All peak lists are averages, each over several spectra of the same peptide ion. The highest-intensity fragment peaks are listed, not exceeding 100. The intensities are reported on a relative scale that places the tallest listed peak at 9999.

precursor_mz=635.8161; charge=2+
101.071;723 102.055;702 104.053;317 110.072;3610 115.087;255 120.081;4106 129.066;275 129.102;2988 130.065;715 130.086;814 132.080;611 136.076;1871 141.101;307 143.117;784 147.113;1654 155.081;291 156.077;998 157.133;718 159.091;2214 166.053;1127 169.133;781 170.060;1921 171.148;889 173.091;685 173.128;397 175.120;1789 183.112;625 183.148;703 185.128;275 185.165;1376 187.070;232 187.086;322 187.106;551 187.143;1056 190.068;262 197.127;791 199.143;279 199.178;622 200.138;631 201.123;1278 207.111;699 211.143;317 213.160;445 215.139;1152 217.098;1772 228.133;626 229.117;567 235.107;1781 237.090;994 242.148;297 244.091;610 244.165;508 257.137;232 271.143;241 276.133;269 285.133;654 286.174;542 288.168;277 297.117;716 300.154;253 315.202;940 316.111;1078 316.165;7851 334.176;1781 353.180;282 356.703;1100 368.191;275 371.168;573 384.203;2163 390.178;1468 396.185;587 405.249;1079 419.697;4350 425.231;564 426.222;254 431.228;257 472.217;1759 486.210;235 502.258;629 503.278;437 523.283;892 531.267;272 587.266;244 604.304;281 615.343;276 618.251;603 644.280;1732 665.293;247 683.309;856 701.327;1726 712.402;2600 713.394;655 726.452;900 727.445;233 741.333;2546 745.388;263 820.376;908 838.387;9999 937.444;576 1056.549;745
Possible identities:
1. FSVVPPGTGIC(cam)H | 0.99
Mods: carbamidomethylation on C11
Intensity explained: 46%
Protein: Aconitate hydratase A (acnA, P25516)
Protein positions: 170-181
Residues whose order the peaks leave open: F1-S2, G7-T8, G9-I10
Peak assignments: 110.072 Imm-H | 120.081 Imm-F | 155.081 internal-PG | 156.077 y1 | 169.133 internal-VP-CO | 171.148 internal-VV-CO | 187.106 internal-SV | 197.127 internal-VP | 199.143 internal-VV | 207.111 a2 | 217.098 b2-H2O | 235.107 b2 | 286.174 internal-SVV | 316.111 y2 | 316.165 b3-H2O | 334.176 b3 | 353.180 internal-PPGT | 371.168 y7²⁺ | 419.697 y8²⁺ | 486.210 y4 | 523.283 internal-PPGTGI | 644.280 y6 | 741.333 y7 | 820.376 y8-H2O | 838.387 y8

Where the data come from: Organism: Escherichia coli. Fragmentation by HCD.